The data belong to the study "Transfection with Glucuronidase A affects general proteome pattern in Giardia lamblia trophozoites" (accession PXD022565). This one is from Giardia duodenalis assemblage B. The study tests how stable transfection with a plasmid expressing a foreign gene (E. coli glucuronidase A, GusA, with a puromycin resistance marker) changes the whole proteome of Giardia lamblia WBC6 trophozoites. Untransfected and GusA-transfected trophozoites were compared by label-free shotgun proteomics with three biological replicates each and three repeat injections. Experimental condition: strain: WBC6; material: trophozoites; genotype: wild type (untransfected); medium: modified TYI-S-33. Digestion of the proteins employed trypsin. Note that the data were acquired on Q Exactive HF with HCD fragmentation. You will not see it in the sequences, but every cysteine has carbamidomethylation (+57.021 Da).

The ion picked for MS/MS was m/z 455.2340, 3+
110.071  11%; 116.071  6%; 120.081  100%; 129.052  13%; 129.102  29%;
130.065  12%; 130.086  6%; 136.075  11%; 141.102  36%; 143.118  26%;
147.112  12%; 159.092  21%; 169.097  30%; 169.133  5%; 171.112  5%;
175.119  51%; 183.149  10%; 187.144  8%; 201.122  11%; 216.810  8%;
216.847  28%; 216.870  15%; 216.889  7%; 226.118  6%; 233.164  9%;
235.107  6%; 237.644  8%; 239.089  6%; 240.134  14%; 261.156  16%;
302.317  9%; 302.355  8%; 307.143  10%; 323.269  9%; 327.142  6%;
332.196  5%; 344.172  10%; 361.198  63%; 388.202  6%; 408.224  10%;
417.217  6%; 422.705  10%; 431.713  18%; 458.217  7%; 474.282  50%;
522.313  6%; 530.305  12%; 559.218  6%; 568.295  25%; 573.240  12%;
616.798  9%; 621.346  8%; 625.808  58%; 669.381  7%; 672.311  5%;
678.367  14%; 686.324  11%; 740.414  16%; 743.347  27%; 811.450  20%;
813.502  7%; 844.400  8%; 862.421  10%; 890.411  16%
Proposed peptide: LDRWDGFLWR, 99%
Modifications: none
Formula: C65H90N18O15
Calculated monoisotopic mass: 1362.6833 Da
Mass error: -2.3 ppm
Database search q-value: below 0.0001
Organism: Giardia duodenalis
Observed mass: 1362.680 Da
Order taken from the database: R3-D5
Peak labels: immonium F 120.081, immonium W 159.092, y1 175.119, a2 201.122, y3 2+ 237.644, y2-NH3 344.172, y2 361.198, y6-H2O 2+ 388.202, int DRW 458.217, y3 474.282, y8 2+ 568.295, int DRWD 573.240, y9-H2O 2+ 616.798, y4 621.346, y9 2+ 625.808, y5 678.367, b5 686.324, b6 743.347, a7 862.421, b7 890.411